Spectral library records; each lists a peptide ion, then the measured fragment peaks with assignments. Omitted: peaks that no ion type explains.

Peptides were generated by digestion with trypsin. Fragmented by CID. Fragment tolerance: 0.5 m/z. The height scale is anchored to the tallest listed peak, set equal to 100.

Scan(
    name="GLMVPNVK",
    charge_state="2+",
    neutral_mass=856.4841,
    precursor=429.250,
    msms={143.1: (9.9, "a2"), 171.1: (12.4, "b2"), 274.2: (1.0, "a3"), 302.1: (34.7, "b3"), 344.3: (44.6, "y6(2+)"), 457.3: (78.3, "y4"), 458.3: (4.9, "y4+i"), 556.3: (59.5, "y5"), 557.3: (6.3, "y5+i"), 687.4: (100.0, "y6"), 688.4: (14.4, "y6+i"), 711.4: (3.0, "b7")}
)
Probability correct: 0.99

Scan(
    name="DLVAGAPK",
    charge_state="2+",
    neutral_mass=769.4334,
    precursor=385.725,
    msms={201.2: (33.9, "a2"), 226.3: (2.3, "y2-H2O"), 229.2: (42.9, "b2"), 244.3: (8.3, "y2"), 310.3: (2.2, "b3-H2O"), 399.3: (5.4, "b4"), 443.4: (64.0, "y5"), 527.3: (3.0, "b6"), 542.4: (100.0, "y6"), 543.4: (2.0, "y6+i"), 655.4: (6.2, "y7")}
)
Probability correct: 0.99

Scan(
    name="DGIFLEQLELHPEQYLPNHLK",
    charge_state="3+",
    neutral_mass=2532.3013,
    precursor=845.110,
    msms={286.2: (4.2, "b3"), 433.3: (3.4, "b4"), 518.3: (4.8, "a5"), 546.3: (2.9, "b5"), 608.4: (11.4, "y5"), 609.4: (2.6, "y5+i"), 620.0: (11.1, "y10(2+)"), 675.3: (3.0, "b6"), 679.6: (5.8, "y11-H2O(2+)"), 688.7: (16.2, "y11(2+)"), 866.2: (20.0, "y14(2+)"), 884.5: (3.6, "y7"), 916.6: (5.8, "b8"), 921.5: (14.0, "y15-NH3(2+) or y15-H2O(2+)"), 930.4: (28.5, "y15(2+)"), 985.9: (16.4, "y16-H2O(2+) or y16-NH3(2+)"), 994.8: (82.5, "y16(2+)"), 1045.4: (3.0, "b9"), 1051.3: (67.1, "y17(2+)"), 1124.9: (100.0, "y18(2+)"), 1238.7: (12.4, "y10"), 1239.7: (8.5, "y10+i"), 1295.7: (3.1, "b11")}
)
Probability correct: 0.99